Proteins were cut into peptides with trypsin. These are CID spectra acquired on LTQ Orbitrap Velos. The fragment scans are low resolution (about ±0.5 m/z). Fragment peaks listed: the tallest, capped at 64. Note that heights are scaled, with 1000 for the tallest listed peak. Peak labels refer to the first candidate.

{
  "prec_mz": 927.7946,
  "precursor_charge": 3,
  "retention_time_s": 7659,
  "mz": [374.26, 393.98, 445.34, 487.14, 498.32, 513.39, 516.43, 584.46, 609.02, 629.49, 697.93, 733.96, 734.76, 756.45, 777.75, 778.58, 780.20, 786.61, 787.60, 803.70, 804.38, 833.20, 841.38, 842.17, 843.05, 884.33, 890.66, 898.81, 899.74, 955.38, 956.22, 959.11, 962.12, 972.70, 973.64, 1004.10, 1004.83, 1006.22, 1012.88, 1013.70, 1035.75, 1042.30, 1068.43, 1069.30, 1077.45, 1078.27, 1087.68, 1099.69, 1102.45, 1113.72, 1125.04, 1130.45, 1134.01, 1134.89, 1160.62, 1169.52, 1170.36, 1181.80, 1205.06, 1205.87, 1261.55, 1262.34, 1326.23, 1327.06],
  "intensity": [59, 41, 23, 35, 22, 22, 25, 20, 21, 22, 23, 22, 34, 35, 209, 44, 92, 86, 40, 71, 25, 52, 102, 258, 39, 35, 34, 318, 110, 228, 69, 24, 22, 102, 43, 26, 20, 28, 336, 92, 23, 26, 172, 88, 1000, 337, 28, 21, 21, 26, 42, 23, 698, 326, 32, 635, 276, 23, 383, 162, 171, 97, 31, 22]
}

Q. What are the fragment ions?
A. {"786.61": "y(7)", "972.70": "y(9) +AD", "1087.68": "y(10) +D", "733.96": "y(13)^2+ +HIE", "777.75": "y(14)^2+ +S", "842.17": "y(15)^2+ +E", "898.81": "y(16)^2+ +I", "1012.88": "y(18)^2+ +DL", "1077.45": "y(19)^2+ +E", "1169.52": "y(21)^2+ +AI", "780.20": "y(21)^3+", "1205.06": "y(22)^2+ +A", "1261.55": "y(23)^2+ +L", "841.38": "y(23)^3+", "374.26": "b(3) +MEL", "445.34": "b(4) +A", "516.43": "b(5) +A", "629.49": "b(6) +I", "1099.69": "b(10)", "955.38": "y(17)^2+ or y(9)-NH3", "1068.43": "y(19)-H2O^2+ or y(19)-NH3^2+", "1134.01": "b(21)^2+ or y(20)^2+", "787.60": "y(7) 13C", "973.64": "y(9) 13C"}

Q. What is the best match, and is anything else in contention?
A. MELAAIEDLIESHIEDADATVSRPR, probability 99%